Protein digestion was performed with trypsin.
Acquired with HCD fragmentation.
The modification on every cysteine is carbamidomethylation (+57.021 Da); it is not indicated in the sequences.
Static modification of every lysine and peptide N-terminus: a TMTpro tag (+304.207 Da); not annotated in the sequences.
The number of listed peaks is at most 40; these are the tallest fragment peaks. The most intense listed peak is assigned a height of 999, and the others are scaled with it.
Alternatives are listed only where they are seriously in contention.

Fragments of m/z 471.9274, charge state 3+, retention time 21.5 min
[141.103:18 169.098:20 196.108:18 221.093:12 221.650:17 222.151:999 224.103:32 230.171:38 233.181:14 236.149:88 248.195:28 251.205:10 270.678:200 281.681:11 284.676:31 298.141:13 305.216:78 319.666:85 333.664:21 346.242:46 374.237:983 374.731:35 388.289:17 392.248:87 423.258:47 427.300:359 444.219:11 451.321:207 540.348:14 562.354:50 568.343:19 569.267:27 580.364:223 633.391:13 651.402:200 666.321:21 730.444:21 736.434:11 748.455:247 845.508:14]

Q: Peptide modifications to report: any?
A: Yes. What should be reported: phosphorylation on S1.

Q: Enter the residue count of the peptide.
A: The peptide has 7 residues.

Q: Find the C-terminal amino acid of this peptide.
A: Lysine, symbol K.

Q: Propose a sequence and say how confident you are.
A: S[+79.9663]PPPAEK [99%]

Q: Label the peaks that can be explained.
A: y4 = 748.46 | y2 = 580.36 | y1 = 451.32 | y3 = 651.40 | whole tag = 305.22 | y2-H2O = 562.35 | y5++ = 423.26 | y4++ = 374.73 | b2 = 569.27 | y4-H2O = 730.44 | b3 = 666.32 | b3-H3PO4 = 568.34 | y5 = 845.51 | y3-H2O = 633.39 | internal PAE = 298.14 | y2-H2O++ = 281.68 | b5-H3PO4 = 736.43 | a1 = 444.22